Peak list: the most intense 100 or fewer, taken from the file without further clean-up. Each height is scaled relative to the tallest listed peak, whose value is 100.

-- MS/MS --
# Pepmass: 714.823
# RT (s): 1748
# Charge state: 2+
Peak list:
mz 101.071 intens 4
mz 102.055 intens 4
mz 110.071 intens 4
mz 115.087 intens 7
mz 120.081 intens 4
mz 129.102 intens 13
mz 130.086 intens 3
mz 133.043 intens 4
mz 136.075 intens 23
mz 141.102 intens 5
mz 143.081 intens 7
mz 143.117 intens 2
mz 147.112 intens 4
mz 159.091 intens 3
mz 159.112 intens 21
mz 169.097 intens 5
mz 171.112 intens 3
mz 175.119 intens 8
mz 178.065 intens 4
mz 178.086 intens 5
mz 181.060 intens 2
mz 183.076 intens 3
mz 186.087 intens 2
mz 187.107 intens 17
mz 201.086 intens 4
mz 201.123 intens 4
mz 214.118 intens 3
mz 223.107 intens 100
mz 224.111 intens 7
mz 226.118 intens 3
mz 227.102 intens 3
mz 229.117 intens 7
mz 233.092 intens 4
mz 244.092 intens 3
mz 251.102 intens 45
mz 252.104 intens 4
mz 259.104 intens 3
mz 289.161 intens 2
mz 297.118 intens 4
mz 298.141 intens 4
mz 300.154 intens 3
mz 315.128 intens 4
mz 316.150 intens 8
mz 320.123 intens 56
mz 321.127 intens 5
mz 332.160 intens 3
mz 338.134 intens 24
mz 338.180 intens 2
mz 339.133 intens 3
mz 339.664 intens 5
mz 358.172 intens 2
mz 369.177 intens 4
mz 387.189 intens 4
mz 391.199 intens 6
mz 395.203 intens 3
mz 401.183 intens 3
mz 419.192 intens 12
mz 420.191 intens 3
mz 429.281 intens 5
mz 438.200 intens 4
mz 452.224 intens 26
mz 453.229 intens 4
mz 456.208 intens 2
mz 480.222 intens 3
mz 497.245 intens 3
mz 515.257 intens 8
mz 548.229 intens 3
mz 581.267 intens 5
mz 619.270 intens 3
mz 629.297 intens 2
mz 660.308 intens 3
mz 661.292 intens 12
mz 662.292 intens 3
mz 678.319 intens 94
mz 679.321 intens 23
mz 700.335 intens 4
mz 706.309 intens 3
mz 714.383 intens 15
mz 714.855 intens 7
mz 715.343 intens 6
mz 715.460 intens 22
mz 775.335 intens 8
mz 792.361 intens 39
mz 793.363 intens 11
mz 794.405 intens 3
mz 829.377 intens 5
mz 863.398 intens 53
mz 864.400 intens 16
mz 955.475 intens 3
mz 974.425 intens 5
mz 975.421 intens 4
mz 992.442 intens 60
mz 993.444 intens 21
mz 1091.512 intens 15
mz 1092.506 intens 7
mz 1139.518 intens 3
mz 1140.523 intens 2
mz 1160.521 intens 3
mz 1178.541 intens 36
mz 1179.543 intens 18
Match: SYSVQ[Deamidated]ANPEGGRY (confidence 99%)
PTMs: deamidation on Q5 | Monoisotopic mass: 1427.6317 Da | Explained intensity: 80% | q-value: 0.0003 | From protein: Multifunctional fusion protein (rbcS, Q9TK51) | Precursor neutral mass: 1427.631 Da | Order taken from the database: S1-Y2, R12-Y13
Interpreted peaks:
- 102.06: imm E
- 136.08: imm Y
- 159.11: int. SV-CO
- 169.10: int. SV-H2O
- 186.09: int. AN
- 187.11: int. SV
- 201.09: int. Q[Deamidated]A
- 201.12: int. VQ[Deamidated]-CO
- 223.11: a2
- 224.11: a2 iso1
- 227.10: int. PE
- 229.12: int. VQ[Deamidated]
- 233.09: b2-H2O
- 244.09: int. EGG
- 251.10: b2
- 252.10: b2 iso1
- 298.14: int. SVQ[Deamidated]-H2O
- 300.15: int. VQ[Deamidated]A
- 315.13: int. Q[Deamidated]AN
- 316.15: int. SVQ[Deamidated]
- 320.12: b3-H2O
- 321.13: b3-H2O iso1
- 338.13: b3
- 338.18: y2
- 339.66: y6^2+
- 387.19: int. SVQ[Deamidated]A
- 395.20: y3
- 419.19: b4-H2O
- 452.22: y4
- 453.23: y4 iso1
- 497.25: int. PEGGR
- 548.23: b5-H2O
- 581.27: y5
- 619.27: b6-H2O
- 660.31: y6-H2O
- 661.29: y6-NH3
- 662.29: y6-NH3 iso1
- 678.32: y6
- 679.32: y6 iso1
- 706.31: precursor-NH3^2+
- 775.34: y7-NH3
- 792.36: y7
- 793.36: y7 iso1
- 863.40: y8
- 864.40: y8 iso1
- 974.43: y9-H2O
- 975.42: y9-H2O iso1
- 992.44: y9
- 993.44: y9 iso1
- 1091.51: y10
- 1092.51: y10 iso1
- 1160.52: y11-H2O
- 1178.54: y11
- 1179.54: y11 iso1

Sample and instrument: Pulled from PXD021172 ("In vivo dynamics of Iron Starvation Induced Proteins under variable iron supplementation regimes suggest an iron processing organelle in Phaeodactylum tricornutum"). This sample is of Phaeodactylum tricornutum origin. The study follows the in vivo localisation of fluorescently tagged iron starvation induced proteins in the diatom Phaeodactylum tricornutum under different iron sources and iron status. A global proteomic analysis compared iron-deficient cells with iron-deficient cells exposed to the siderophore-analogue gallium-desferrichrome (Ga(III)-DFCH) to identify cellular responses to siderophores. Sample details: material: cells. The protein sample was treated with trypsin for digestion. The spectra were recorded on Q Exactive Plus.